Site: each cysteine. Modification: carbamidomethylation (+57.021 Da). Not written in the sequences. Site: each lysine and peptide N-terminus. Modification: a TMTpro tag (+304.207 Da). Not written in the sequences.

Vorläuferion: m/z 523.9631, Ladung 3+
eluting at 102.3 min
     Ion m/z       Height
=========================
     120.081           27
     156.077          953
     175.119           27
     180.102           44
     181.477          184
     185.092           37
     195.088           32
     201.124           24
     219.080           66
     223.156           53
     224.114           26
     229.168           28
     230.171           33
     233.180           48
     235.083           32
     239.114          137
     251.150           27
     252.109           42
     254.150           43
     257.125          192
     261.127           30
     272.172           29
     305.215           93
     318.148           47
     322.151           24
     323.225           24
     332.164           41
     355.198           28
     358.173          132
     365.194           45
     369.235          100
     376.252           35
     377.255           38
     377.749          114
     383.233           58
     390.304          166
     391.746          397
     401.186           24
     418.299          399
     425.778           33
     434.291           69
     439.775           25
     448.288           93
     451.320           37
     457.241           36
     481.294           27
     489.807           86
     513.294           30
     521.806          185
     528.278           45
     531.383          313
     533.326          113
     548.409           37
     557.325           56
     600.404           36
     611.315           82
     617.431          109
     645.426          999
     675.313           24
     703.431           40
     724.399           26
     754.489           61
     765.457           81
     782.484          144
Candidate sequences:
1) ILNHIM(ox)AVTTH: 0.90
2) LLNHIM(ox)AVTTH: 0.05
Leucine and isoleucine cannot be told apart here.
Mods: oxidation on M6; Molecular formula: C63[13C]7H117N17[15N]2O19S; Mass error: +0.3 ppm; Backbone bonds with an ion: 10 of 10; Residues whose order the peaks leave open: none
Labelled peaks for the leading candidate:
mz,ion
156.077,y1
257.125,y2
358.173,y3
457.241,y4
528.278,y5
675.313,y6
418.299,b1
531.383,b2
645.426,b3
782.484,b4
391.746,b4^2+
448.288,b5^2+
521.806,b6^2+
557.325,b7^2+
239.114,y2-H2O
611.315,y6-CH4SO
724.399,y7-CH4SO
765.457,b4-NH3
383.233,b4-NH3^2+
439.775,b5-NH3^2+
513.294,b6-NH3^2+
390.304,a1
617.431,a3
754.489,a4
201.124,int. VT
219.080,int. M(ox)A
223.156,int. HI-CO
224.114,int. NH-CO
251.150,int. HI
252.109,int. NH
261.127,int. IM(ox)
318.148,int. M(ox)AV
332.164,int. IM(ox)A
365.194,int. LNH
305.215,cleaved tag

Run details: Species listed for the study: Homo sapiens and Mus musculus. Conditions of this sample: run type: fraction series; material: hippocampus; tmt channels: wild type and Crbn knockout mice (4 each); fraction: 7. Protein cleavage by trypsin. Tandem mass spectra were obtained on Orbitrap Eclipse by means of HCD fragmentation.